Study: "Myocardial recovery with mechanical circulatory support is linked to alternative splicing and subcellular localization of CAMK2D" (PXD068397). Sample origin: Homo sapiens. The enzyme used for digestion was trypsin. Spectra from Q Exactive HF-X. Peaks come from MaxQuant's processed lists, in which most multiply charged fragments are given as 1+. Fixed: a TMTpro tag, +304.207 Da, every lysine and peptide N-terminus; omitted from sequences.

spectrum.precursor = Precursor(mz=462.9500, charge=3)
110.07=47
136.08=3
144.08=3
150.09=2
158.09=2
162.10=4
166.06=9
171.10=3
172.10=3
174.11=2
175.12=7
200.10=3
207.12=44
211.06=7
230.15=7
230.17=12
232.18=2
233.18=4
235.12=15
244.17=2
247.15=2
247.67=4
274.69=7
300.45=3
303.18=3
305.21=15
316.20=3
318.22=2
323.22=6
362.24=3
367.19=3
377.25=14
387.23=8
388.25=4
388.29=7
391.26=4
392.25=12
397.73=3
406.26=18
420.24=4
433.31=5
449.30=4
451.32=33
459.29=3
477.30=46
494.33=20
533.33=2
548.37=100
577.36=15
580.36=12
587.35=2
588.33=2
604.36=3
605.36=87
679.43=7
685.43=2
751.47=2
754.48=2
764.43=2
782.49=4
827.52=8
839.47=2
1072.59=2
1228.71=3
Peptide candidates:
#1 TAQPHPK, 0.99
PTMs: only the fixed ones; Formula: C50[13C]14H105N13[15N]4O16; Matched intensity: 68%; Protein match: Hydroxysteroid dehydrogenase-like protein 2 (HSDL2, Q6YN16); Organism: Homo sapiens; Measured neutral mass: 1385.828 Da
Labelled peaks: 548.37 (y2); 605.36 (b3); 110.07 (H immonium); 477.30 (b2); 207.12 (int. PH-28); 451.32 (y1); 406.26 (b1); 577.36 (a3); 235.12 (int. PH); 305.21 (intact tag); 274.69 (y2^2); 433.31 (y1-18); 420.24 (b5^2); 449.30 (a2); 782.49 (y4); 459.29 (b2-18); 200.10 (int. AQ); 839.47 (b5); 588.33 (b3-17); 685.43 (y3); 587.35 (b3-18)